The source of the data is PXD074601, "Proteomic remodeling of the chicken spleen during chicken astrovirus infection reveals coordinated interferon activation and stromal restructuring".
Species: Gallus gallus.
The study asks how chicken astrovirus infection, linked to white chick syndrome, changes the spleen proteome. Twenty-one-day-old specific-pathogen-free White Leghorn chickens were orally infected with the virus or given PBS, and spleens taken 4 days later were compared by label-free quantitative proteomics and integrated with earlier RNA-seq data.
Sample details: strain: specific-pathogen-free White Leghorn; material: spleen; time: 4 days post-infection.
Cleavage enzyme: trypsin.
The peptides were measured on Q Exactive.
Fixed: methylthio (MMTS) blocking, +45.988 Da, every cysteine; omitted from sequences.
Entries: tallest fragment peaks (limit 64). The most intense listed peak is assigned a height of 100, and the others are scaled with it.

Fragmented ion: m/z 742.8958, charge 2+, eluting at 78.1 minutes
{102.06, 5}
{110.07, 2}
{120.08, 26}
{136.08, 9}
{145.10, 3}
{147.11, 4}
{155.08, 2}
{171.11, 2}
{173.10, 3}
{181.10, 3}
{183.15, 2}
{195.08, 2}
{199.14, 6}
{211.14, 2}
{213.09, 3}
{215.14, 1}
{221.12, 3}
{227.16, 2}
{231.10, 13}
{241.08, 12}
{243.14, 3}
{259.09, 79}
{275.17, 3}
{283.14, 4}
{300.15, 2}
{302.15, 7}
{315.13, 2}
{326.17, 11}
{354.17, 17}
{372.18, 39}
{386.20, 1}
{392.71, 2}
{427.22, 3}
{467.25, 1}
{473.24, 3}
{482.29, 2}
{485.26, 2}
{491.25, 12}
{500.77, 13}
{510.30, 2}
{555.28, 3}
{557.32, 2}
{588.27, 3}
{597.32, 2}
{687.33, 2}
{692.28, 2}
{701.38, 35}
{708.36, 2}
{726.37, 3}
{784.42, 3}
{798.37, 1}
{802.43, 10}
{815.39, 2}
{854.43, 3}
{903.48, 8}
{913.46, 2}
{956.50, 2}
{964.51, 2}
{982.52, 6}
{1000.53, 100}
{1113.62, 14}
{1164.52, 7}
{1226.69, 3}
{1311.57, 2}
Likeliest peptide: EEILPTTPISEQK
Estimated confidence: secure
Precursor error: +0.0 ppm
Share of listed intensity explained: 75%
Backbone bonds with an ion: 8 of 12
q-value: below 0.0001
From protein: DNA-(apurinic or apyrimidinic site) lyase (RPS3, F1NPA9)
Protein positions: 215-227
Species: Gallus gallus
Neutral mass: 1483.777 Da
Order not fixed by the main ion series: P8-I9, S10-E11, Q12-K13
Matched peaks: 102.06 is a(1) | 183.15 is int(LP-CO) | 211.14 is int(LP) | 215.14 is int(EI-CO) | 231.10 is a(2) | 241.08 is b(2)-H2O | 243.14 is int(EI) | 259.09 is b(2) | 275.17 is y(2) | 300.15 is int(PTT) | 354.17 is b(3)-H2O | 372.18 is b(3) | 386.20 is y(3)-H2O | 392.71 is y(7)-H2O++ | 427.22 is int(PISE) | 467.25 is b(4)-H2O | 473.24 is y(4)-H2O | 485.26 is b(4) | 491.25 is y(4) | 500.77 is y(9)++ | 555.28 is int(PISEQ) | 557.32 is y(10)++ | 597.32 is int(PTTPIS) | 701.38 is y(6) | 802.43 is y(7) | 903.48 is y(8) | 982.52 is y(9)-H2O | 1000.53 is y(9) | 1113.62 is y(10) | 1226.69 is y(11)
Further peaks fit a co-eluting peptide: ATFYGEQVDYYK (2+), giving 588.27 is y(4) | 687.33 is y(5) | 815.39 is y(6) | 1164.52 is y(9)